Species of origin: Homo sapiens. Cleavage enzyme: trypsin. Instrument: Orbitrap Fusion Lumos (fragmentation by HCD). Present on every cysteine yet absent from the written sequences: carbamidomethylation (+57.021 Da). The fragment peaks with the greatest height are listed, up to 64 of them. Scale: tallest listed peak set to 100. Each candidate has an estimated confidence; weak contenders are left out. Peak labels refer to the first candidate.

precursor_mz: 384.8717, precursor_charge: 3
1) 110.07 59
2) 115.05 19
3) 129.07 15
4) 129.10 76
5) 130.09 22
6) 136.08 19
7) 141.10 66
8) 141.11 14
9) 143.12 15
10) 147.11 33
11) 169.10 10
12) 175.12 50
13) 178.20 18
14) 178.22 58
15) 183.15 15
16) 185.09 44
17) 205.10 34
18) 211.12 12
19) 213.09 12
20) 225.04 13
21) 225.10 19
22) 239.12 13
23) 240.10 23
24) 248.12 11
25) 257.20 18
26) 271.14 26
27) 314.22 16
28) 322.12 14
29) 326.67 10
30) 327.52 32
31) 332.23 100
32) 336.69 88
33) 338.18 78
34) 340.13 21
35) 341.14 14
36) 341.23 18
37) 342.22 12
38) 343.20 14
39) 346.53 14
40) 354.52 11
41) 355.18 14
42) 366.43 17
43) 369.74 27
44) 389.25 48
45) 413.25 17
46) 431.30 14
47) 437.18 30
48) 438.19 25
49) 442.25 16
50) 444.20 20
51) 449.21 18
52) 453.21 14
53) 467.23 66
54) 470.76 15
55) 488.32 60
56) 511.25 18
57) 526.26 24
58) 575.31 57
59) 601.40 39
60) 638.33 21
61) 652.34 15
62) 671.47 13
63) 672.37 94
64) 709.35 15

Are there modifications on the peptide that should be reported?
Yes, record a diglycine remnant of ubiquitin on K8.

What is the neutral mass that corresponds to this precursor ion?
Result 1151.593 Da; calc: (m/z − 1.00728) × 3.

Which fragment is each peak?
110.07 immonium H
129.10 y1-H2O
130.09 y1-NH3
147.11 y1
185.09 a2
213.09 b2
322.12 int(DSH-H2O)
338.18 int(SHI)
340.13 int(DSH)
346.53 y8+++
369.74 y5++
389.25 y2
413.25 y6++
437.18 int(PDSH)
453.21 int(DSHI)
470.76 y7++
488.32 y3
601.40 y4

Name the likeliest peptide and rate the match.
DPDSHIVK(+114.04)K (confidence 99%)